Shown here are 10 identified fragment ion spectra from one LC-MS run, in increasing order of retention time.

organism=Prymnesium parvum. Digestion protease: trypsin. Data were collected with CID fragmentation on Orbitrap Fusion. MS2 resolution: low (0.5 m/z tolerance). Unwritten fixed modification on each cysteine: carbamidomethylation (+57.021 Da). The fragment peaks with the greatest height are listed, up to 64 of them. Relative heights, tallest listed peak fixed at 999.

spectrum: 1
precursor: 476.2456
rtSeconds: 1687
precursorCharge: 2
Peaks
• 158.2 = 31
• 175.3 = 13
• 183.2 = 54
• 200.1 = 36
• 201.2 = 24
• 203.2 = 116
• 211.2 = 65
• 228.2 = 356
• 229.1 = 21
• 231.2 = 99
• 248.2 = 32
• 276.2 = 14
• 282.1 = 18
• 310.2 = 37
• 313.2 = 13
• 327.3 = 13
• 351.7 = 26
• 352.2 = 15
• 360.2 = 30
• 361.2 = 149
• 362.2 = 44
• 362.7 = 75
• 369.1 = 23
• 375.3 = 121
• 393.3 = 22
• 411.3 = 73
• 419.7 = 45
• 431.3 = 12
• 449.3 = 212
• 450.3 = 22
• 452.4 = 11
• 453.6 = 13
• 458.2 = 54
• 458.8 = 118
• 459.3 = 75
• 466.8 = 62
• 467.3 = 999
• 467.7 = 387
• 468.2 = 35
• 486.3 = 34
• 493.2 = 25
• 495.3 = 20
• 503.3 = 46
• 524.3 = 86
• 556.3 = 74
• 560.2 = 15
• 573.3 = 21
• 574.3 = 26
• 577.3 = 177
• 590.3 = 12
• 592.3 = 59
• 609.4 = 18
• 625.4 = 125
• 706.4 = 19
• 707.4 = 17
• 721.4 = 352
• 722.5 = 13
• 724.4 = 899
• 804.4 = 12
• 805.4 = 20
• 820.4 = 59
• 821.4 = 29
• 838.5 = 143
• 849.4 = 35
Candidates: {"INFQSNTK": 0.99}
Assignments: a2 = 200.1; b2-NH3 = 211.2; b2 = 228.2; y2-NH3 = 231.2; y2 = 248.2; y6^2+ = 362.7; b3 = 375.3; y4 = 449.3; y4 isotope = 450.3; precursor-H2O^2+ = 467.3; b4-NH3 = 486.3; b4 = 503.3; b5-NH3 = 573.3; y5 = 577.3; b5 = 590.3; y6 = 724.4; b7 = 805.4; y7-H2O = 820.4; y7 = 838.5

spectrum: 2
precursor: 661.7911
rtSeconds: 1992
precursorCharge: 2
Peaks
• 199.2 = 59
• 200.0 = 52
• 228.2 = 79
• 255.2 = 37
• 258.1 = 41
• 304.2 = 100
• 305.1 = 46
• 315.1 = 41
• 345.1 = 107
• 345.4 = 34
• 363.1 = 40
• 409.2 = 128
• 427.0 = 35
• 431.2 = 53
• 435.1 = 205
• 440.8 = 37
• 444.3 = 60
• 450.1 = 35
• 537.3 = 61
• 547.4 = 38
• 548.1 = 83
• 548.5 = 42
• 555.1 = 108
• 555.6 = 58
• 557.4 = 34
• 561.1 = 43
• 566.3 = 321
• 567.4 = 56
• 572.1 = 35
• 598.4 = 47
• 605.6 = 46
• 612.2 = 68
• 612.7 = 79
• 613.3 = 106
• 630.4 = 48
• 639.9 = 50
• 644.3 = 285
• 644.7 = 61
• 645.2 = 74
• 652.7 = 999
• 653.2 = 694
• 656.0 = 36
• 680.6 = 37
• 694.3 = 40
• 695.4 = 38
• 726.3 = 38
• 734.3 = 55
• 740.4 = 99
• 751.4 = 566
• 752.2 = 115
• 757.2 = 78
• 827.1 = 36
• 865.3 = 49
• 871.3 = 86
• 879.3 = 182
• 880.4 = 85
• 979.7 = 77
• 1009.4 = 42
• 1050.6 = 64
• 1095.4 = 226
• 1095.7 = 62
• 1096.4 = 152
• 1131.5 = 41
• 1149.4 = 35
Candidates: {"QVSEQGQMMER": 0.99}
Assignments: b2 = 228.2; y2 = 304.2; b3 = 315.1; y3 = 435.1; b4 = 444.3; y9^2+ or y4-H2O = 548.1; b5-NH3 = 555.1; y4 = 566.3; y4 isotope = 567.4; b5 = 572.1; b6-NH3 = 612.2; precursor-H2O^2+ = 652.7; y5 = 694.3; y6-NH3 = 734.3; b7-NH3 = 740.4; y6 = 751.4; y6 isotope = 752.2; b7 = 757.2; b8-NH3 = 871.3; y7 = 879.3; y7 isotope = 880.4; y9 = 1095.4; b10-NH3 = 1131.5

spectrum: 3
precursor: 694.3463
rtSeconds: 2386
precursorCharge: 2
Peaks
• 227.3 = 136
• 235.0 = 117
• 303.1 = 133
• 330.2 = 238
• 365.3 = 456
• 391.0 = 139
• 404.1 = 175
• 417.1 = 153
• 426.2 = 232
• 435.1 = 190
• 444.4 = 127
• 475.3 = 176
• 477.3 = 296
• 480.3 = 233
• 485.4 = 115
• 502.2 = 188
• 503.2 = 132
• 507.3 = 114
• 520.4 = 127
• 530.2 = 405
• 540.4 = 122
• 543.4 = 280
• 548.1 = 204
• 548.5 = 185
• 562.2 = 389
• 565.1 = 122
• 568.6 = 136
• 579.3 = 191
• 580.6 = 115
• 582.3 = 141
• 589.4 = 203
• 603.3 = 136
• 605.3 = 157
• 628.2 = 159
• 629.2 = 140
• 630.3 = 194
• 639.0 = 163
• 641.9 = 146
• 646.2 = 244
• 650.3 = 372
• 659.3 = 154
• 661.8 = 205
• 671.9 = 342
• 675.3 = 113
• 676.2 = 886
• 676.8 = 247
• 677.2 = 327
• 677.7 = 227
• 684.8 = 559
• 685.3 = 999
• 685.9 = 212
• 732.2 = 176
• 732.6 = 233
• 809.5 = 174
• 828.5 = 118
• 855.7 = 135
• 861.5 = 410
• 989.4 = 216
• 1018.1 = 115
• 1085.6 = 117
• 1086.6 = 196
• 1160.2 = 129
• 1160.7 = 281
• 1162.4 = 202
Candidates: {"NLGNQEGLSATQR": 0.99}
Assignments: y2 = 303.1; y3 = 404.1; y4 = 475.3; y5 = 562.2; y6 = 675.3; precursor-H2O^2+ = 685.3; y7 = 732.6; b8-NH3 = 809.5; y8 = 861.5; y9 = 989.4; b11 = 1085.6; y11 = 1160.7

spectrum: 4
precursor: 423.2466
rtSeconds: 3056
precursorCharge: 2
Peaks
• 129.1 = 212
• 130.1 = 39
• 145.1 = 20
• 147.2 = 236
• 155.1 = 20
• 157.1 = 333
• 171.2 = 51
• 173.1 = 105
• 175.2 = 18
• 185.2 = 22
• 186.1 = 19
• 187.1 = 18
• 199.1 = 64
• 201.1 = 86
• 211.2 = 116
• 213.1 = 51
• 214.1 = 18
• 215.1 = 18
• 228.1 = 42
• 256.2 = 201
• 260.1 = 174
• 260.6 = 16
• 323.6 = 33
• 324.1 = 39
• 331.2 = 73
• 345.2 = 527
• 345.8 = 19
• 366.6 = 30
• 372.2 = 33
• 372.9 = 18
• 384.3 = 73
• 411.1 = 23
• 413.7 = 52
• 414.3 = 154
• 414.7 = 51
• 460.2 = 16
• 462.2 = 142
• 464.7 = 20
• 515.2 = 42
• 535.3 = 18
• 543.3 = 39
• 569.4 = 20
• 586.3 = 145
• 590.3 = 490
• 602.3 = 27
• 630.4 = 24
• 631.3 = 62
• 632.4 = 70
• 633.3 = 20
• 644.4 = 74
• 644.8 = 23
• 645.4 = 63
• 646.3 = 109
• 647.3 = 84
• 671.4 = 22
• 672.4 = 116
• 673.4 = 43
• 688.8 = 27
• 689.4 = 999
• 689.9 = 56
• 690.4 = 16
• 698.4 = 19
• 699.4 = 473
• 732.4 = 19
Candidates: {"GVVQMAIK": 0.99}
Assignments: a2 or y1-H2O = 129.1; y1 = 147.2; b2 = 157.1; a3 = 228.1; b3 = 256.2; y2 = 260.1; y3 = 331.2; y6^2+ = 345.2; b4 = 384.3; precursor-H2O^2+ = 414.3; y4 = 462.2; b5 = 515.2; b6-NH3 = 569.4; b6 = 586.3; y5 = 590.3; y6-NH3 = 672.4; y6-NH3 isotope = 673.4; y6 = 689.4; b7 = 699.4

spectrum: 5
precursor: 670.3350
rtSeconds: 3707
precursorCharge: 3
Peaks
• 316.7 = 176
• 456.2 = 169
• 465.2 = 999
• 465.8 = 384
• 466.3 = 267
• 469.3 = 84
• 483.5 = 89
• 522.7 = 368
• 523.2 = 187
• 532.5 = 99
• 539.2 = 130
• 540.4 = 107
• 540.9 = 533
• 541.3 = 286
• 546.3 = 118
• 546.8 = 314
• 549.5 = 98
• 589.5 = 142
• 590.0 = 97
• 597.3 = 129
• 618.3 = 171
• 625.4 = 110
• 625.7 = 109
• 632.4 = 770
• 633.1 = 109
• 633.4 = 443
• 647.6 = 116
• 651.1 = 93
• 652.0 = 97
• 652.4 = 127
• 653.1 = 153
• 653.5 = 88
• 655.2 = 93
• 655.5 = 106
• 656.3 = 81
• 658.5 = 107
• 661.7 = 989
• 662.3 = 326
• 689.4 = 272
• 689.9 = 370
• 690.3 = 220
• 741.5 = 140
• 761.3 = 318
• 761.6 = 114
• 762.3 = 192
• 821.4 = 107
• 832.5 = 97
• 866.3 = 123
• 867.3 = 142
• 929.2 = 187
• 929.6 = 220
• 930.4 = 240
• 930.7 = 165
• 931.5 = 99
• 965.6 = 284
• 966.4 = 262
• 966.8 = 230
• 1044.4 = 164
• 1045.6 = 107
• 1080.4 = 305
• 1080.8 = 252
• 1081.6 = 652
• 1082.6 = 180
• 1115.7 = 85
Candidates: {"VQVHPTGFVDPAEPEASTK": 0.90}
Assignments: y9^2+ = 465.2; b9^2+ = 483.5; y10^2+ = 522.7; b10^2+ = 540.9; b11^2+ = 589.5; y6 = 632.4; b6 = 662.3; b13^2+ = 689.4; y7 = 761.3; y8 = 832.5; b8 = 866.3; y9 = 929.6; b9 = 965.6; y10 = 1044.4; y10 isotope = 1045.6; b10 = 1080.4

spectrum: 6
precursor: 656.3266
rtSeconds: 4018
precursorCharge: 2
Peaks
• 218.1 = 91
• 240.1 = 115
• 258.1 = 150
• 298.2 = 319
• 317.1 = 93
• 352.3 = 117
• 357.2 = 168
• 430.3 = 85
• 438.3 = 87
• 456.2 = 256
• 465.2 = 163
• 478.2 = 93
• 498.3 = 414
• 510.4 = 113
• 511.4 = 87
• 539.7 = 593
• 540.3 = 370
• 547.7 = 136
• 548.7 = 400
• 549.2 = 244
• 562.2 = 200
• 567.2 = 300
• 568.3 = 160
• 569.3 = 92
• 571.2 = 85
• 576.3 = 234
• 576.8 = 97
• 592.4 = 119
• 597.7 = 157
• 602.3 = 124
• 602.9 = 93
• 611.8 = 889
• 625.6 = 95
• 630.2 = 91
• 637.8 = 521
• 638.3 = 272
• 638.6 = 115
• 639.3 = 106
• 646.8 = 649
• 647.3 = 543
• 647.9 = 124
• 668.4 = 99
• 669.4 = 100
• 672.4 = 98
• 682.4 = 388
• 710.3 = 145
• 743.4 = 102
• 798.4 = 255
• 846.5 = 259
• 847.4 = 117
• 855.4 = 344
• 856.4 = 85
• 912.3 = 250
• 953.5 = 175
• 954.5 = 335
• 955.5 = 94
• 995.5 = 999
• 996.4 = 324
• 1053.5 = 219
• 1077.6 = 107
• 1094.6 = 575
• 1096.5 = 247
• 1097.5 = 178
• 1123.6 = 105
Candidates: {"AVSSHEVGDLVGAA": 0.99}
Assignments: y3 = 218.1; b3-H2O = 240.1; b3 = 258.1; y4 = 317.1; y5 = 430.3; b10^2+ = 498.3; y12^2+ = 571.2; y7 = 602.3; b13^2+ or y13-H2O^2+ = 611.8; precursor-H2O^2+ = 647.3; b7 = 710.3; b10 = 995.5; b10 isotope = 996.4; b11 = 1094.6; y12-H2O or a12 = 1123.6

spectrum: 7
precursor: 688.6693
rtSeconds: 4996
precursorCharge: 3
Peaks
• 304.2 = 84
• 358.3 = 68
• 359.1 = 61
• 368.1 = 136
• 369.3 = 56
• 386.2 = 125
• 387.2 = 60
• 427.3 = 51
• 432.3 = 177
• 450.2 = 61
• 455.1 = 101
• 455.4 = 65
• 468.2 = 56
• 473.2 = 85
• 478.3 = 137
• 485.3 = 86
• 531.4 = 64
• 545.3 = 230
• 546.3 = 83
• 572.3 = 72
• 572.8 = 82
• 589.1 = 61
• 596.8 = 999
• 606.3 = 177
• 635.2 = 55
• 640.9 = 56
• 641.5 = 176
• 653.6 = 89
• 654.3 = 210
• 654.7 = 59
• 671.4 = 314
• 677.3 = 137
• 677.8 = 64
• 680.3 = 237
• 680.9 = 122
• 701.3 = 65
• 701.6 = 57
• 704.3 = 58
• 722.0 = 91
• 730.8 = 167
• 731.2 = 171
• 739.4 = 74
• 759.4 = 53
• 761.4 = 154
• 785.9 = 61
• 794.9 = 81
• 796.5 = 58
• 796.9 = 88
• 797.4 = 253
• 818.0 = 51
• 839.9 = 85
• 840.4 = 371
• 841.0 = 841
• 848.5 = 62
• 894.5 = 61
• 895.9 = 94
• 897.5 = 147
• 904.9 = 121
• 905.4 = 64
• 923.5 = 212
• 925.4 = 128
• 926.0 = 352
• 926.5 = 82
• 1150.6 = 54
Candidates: {"GSAGLSDAVYPFVGGDVHSTK": 0.90}
Assignments: b5-H2O = 368.1; b5 = 386.2; y9^2+ = 450.2; b6-H2O or y4-NH3 = 455.1; b6 = 473.2; y11^2+ = 572.3; y12^2+ = 654.3; b15-H2O^2+ = 680.9; y15^2+ = 796.5; y16^2+ = 840.4; y18^2+ = 925.4

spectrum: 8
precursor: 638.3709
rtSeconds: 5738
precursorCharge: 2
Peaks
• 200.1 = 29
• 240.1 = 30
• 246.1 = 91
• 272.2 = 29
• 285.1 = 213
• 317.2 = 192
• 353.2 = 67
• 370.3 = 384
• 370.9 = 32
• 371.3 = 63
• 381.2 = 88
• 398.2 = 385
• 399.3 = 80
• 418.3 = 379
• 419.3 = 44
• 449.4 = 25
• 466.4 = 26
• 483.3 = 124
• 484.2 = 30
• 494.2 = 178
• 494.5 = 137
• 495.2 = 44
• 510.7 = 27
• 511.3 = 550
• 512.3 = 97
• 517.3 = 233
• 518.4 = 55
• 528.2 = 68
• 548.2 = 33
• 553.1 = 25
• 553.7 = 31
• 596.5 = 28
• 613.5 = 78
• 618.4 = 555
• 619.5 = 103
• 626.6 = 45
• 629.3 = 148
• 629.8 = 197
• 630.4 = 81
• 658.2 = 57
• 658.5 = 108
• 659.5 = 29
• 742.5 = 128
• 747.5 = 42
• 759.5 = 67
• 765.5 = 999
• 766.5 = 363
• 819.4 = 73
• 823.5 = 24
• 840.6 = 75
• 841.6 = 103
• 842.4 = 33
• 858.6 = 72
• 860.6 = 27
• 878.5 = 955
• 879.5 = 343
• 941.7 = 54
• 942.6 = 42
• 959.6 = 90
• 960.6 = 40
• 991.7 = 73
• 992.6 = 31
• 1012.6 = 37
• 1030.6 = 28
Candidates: {"LGNILFTVTAAR": 0.99}
Assignments: y2 = 246.1; b3 = 285.1; y3 = 317.2; a4 = 370.3; b4-NH3 = 381.2; b4 = 398.2; b4 isotope = 399.3; y4 = 418.3; y4 isotope = 419.3; a5 = 483.3; b5-NH3 = 494.2; b5 = 511.3; b5 isotope = 512.3; y5 = 517.3; y5 isotope = 518.4; y6 = 618.4; y6 isotope = 619.5; precursor-H2O^2+ = 629.3; b6 = 658.5; b6 isotope = 659.5; y7-H2O = 747.5; b7 = 759.5; y7 = 765.5; y7 isotope = 766.5; b8-H2O = 840.6; b8-NH3 = 841.6; b8 = 858.6; y8-H2O = 860.6; y8 = 878.5; y8 isotope = 879.5; b9-H2O = 941.7; b9 = 959.6; b9 isotope = 960.6; y9 = 991.7; y9 isotope = 992.6; b10-H2O = 1012.6; b10 = 1030.6

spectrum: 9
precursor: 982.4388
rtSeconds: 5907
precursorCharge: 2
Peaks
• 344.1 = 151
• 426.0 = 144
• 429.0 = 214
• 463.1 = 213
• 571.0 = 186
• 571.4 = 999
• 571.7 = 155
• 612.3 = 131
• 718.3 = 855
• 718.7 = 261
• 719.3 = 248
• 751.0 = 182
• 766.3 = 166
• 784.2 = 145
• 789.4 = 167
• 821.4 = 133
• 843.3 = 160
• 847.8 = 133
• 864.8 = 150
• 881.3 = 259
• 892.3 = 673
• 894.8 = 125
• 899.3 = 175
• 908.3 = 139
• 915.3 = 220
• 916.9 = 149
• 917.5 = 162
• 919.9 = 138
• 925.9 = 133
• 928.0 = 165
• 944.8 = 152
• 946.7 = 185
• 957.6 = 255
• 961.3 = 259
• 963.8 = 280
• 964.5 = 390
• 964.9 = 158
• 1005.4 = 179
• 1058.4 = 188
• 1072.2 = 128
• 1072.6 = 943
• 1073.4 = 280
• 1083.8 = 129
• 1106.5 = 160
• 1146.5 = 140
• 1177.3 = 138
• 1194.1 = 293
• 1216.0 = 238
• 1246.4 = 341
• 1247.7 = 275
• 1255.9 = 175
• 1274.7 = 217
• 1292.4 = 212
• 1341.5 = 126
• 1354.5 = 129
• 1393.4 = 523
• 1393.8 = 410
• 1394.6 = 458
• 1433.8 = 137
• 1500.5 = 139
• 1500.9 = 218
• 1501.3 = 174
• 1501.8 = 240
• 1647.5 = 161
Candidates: {"GGGYEPESDPWAFPAVER": 0.90}
Assignments: y5 = 571.4; y6 = 718.3; y13^2+ = 751.0; y7 = 789.4; b9 = 892.3; y8-H2O = 957.6; y9 = 1072.6; y9 isotope = 1073.4; b12 = 1246.4; y11 = 1274.7; b13 = 1393.4; y13 = 1500.9

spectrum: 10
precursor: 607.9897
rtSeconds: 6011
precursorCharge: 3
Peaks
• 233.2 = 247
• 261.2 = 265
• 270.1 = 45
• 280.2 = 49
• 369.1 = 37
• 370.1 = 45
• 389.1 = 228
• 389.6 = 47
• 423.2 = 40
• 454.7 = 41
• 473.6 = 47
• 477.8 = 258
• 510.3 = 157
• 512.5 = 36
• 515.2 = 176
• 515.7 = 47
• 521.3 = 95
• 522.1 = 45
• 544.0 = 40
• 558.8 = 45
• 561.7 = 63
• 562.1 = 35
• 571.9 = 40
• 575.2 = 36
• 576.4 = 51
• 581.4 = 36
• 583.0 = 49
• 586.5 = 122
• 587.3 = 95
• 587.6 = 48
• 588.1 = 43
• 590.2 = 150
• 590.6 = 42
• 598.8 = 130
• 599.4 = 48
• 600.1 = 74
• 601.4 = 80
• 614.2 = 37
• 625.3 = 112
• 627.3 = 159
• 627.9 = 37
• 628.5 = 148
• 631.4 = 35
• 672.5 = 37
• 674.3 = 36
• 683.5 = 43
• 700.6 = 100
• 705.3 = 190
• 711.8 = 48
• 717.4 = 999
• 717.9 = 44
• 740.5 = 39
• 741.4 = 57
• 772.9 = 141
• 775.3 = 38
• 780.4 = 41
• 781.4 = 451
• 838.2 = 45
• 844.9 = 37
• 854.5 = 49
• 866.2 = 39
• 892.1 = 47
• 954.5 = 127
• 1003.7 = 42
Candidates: {"FLQPLTVDGPEFFRR": 0.99}
Assignments: a2 = 233.2; b2 = 261.2; b3 = 389.1; y7^2+ = 454.7; y13^3+ = 521.3; b5-H2O = 581.4; y4 = 625.3; b6 = 700.6; y12^2+ = 717.4; y13-NH3^2+ or y13-H2O^2+ = 772.9; y13^2+ = 781.4; b9-NH3 = 954.5